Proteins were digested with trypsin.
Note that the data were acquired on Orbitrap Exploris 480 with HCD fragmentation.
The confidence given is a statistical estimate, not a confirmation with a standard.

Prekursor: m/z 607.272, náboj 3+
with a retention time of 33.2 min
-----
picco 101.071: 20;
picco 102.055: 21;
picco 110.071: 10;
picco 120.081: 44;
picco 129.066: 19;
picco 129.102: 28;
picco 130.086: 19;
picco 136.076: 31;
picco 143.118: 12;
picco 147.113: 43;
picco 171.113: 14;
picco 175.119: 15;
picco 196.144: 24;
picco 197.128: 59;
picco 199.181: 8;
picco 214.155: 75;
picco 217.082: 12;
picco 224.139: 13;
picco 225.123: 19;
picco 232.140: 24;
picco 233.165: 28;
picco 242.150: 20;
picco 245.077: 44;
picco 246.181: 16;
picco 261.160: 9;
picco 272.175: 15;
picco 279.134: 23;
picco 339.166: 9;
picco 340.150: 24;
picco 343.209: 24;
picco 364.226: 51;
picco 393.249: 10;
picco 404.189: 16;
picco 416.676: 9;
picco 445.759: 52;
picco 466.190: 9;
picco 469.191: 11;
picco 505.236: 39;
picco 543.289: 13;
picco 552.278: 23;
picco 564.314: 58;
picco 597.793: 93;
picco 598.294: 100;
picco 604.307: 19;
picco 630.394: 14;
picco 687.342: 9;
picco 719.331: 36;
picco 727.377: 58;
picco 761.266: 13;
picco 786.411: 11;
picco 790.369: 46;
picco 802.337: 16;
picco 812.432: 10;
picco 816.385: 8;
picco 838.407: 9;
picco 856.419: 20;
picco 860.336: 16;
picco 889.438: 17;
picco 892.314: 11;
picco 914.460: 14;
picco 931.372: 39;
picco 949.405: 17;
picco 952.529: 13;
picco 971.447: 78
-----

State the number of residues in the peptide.
Length: 18 residues.

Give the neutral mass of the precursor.
Neutral mass = 3 × (m/z − 1.00728) = 1818.794 Da.

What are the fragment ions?
y1: 175.119
y2: 232.140
y4: 404.189
y5: 505.236
y6: 604.307
y7: 719.331
y8: 790.369
y9: 889.438
b7: 761.266
b8: 860.336
b9: 931.372
b9++: 466.190
imm. H: 110.071
imm. F: 120.081

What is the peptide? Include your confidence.
GDHFGSC(cam)VAVADVTGDGR (secure, 99%)
Likely co-fragmented peptide: QIDEYGNFVK, charge 2, m/z 606.80; its peaks: y1 147.113, b2 242.150, y2 246.181, y3 393.249, y5 564.314, y6 727.377, y7 856.419, y8 971.447